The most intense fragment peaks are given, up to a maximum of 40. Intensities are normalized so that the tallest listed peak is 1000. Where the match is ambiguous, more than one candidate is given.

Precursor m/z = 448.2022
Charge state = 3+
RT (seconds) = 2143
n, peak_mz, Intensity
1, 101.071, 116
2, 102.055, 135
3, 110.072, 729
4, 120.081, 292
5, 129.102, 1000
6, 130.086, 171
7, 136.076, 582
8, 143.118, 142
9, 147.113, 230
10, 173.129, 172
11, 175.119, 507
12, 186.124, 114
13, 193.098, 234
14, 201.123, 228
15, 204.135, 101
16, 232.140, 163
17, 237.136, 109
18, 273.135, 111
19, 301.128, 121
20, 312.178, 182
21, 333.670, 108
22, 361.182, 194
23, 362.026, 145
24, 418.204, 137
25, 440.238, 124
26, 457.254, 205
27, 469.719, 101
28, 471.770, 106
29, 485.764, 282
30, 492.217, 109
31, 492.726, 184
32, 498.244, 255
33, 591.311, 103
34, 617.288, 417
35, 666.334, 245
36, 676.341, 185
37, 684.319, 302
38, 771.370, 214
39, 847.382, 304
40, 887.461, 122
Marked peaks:
- 175.119: y1 +R
- 232.140: y2 +G
- 361.182: y3 +E
- 498.244: y4 +H
- 684.319: y5 +W
- 847.382: y6 +Y
- 492.726: y7^2+ +H
- 102.055: imm E
- 110.072: imm H
- 136.076: imm Y
Possible peptides:
  GSDVHYWHEGR (very strong, 99%)
Modifications: none
Monoisotopic mass: 1341.5850 Da
Cleavages seen: 7 of 10
Precursor neutral mass: 1341.585 Da
Termini: one end was not made by the enzyme
Residues the ladder does not order: G1-V4

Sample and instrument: Origin (species): Dreissena rostriformis bugensis. The proteins underwent trypsin digestion. Data acquired on Q Exactive HF-X.